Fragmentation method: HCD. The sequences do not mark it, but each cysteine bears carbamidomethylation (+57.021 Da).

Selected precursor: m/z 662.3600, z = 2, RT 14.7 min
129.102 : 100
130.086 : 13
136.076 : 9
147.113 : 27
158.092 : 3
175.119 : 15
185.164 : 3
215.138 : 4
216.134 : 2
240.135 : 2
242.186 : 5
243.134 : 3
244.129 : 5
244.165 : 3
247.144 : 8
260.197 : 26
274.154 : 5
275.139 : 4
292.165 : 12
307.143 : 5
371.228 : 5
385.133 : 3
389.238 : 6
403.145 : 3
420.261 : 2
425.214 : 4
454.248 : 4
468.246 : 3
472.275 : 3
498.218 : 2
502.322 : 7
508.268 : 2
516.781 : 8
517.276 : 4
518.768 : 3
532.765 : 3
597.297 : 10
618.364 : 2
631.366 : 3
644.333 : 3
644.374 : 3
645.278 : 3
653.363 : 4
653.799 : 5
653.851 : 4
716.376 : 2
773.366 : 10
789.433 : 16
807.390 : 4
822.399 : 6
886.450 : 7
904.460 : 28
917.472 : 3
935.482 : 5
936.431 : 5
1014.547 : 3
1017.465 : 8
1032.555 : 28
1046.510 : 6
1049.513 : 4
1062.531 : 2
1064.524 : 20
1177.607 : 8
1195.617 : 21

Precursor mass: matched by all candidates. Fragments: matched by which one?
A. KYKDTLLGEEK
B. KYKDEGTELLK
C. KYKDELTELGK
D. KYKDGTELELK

D - KYKDGTELELK. Count of matched b and y ions: 9 for A, 14 for B, 10 for C and 18 for D.

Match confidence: 0.99
Assigned peaks:
147.113 → y1
260.197 → y2
389.238 → y3
502.322 → y4
631.366 → y5
789.433 → y7
904.460 → y8
1032.555 → y9
516.781 → y9 2+
1195.617 → y10
292.165 → b2
420.261 → b3
822.399 → b7
935.482 → b8
468.246 → b8 2+
1064.524 → b9
532.765 → b9 2+
1177.607 → b10
129.102 → y1-H2O
130.086 → y1-NH3
242.186 → y2-H2O
371.228 → y3-H2O
886.450 → y8-H2O
1014.547 → y9-H2O
508.268 → y9-NH3 2+
274.154 → b2-H2O
275.139 → b2-NH3
517.276 → b4-H2O
917.472 → b8-H2O
1046.510 → b9-H2O
653.851 → precursor-NH3 2+
215.138 → int(EL-CO)
216.134 → int(KD-CO)
243.134 → int(EL)
244.129 → int(KD)
403.145 → int(DGTE)
136.076 → imm(Y)